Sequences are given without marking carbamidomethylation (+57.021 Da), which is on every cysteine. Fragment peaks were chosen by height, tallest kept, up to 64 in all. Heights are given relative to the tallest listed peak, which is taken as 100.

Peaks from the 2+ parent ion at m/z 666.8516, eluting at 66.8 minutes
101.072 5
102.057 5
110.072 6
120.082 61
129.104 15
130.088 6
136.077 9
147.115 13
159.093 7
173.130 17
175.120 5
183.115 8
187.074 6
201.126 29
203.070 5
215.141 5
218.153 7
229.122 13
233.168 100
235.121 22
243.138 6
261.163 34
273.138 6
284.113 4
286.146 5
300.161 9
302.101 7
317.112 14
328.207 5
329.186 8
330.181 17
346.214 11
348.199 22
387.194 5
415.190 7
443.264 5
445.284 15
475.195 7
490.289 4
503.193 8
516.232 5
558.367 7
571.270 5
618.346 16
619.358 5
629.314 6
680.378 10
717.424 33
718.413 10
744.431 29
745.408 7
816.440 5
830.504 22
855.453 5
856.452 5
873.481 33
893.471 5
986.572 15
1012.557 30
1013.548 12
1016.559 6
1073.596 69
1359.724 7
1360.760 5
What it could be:
- DSNWIVGATLEK (almost certain)
Chemical formula: C59H93N15O20
Mass error: +12.4 ppm
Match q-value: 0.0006
Observed mass: 1331.689 Da
Order taken from the database: D1-S2, G7-A8, T9-E11
Peak assignments:
101.072 5 ?
102.057 5 imm E
110.072 6 ?
120.082 61 ?
129.104 15 y1-H2O
130.088 6 y1-NH3
136.077 9 ?
147.115 13 y1
159.093 7 imm W
173.130 17 ?
175.120 5 ?
183.115 8 ?
187.074 6 ?
201.126 29 ?
203.070 5 b2
215.141 5 ?
218.153 7 ?
229.122 13 ?
233.168 100 ?
235.121 22 ?
243.138 6 ?
261.163 34 ?
273.138 6 ?
284.113 4 ?
286.146 5 ?
300.161 9 ?
302.101 7 ?
317.112 14 b3
328.207 5 ?
329.186 8 ?
330.181 17 ?
346.214 11 ?
348.199 22 ?
387.194 5 ?
415.190 7 ?
443.264 5 ?
445.284 15 ?
475.195 7 a4
490.289 4 y4
503.193 8 b4
516.232 5 ?
558.367 7 ?
571.270 5 ?
618.346 16 y6
619.358 5 ?
629.314 6 ?
680.378 10 ?
717.424 33 y7
718.413 10 ?
744.431 29 ?
745.408 7 ?
816.440 5 ?
830.504 22 y8
855.453 5 ?
856.452 5 ?
873.481 33 ?
893.471 5 ?
986.572 15 ?
1012.557 30 ?
1013.548 12 ?
1016.559 6 y9
1073.596 69 ?
1359.724 7 ?
1360.760 5 ?

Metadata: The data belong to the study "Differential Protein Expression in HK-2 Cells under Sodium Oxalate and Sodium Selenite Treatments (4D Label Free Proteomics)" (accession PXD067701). This sample is of Homo sapiens origin. Sample conditions: strain: HK-2; material: cells; treatment: sodium oxalate. Enzyme used for proteolysis: trypsin. The instrument in this experiment was Q Exactive; ions were fragmented by HCD.